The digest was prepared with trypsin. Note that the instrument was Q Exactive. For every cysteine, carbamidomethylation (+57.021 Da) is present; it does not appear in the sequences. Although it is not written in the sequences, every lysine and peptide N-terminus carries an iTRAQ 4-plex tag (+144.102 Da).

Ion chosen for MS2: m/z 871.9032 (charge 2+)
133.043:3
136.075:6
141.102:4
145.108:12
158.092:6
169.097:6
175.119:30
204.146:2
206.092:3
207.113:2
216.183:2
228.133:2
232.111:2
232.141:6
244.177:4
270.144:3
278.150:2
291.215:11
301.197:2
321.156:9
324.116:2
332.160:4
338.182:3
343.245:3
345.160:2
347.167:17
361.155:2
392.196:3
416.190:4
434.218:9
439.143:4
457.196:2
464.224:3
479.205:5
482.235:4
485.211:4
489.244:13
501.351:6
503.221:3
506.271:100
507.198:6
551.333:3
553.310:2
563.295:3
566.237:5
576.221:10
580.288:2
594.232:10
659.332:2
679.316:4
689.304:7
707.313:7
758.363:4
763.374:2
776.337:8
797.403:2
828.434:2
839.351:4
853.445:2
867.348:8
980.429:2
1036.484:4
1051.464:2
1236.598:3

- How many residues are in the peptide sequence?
  Length: 14 residues.

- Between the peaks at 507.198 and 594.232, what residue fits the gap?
  Gap of 87.034 observed, consistent with residue mass 87.032 for serine (S).

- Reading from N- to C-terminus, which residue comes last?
  It is arginine (R).

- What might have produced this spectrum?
  SDCSLCLAADPAYR
Match confidence: confident

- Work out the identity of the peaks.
  133.043 imm(C(cam)) | 136.075 imm(Y) | 141.102 internal PA-CO | 145.108 tag ion | 158.092 y1-NH3+ | 169.097 internal PA | 175.119 y1+ | 204.146 a1+ | 232.141 b1+ | 321.156 y2-NH3+ | 332.160 internal PAY | 338.182 y2+ | 345.160 internal CLA | 347.167 b2+ | 361.155 internal CSL | 392.196 y3-NH3+ | 479.205 a3+ | 489.244 y4-NH3+ | 506.271 y4+ | 507.198 b3+ | 566.237 a4+ | 576.221 b4-H2O+ | 594.232 b4+ | 679.316 a5+ | 689.304 b5-H2O+ | 707.313 b5+ | 763.374 y7+ | 839.351 a6+ | 867.348 b6+ | 980.429 b7+ | 1036.484 y9+ | 1051.464 b8+ | 1236.598 y11+

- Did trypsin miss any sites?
  Missed cleavages: none.

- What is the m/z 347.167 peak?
  Peak at m/z 347.167, assigned b2+: the first 2 residues (SD), charge 1+.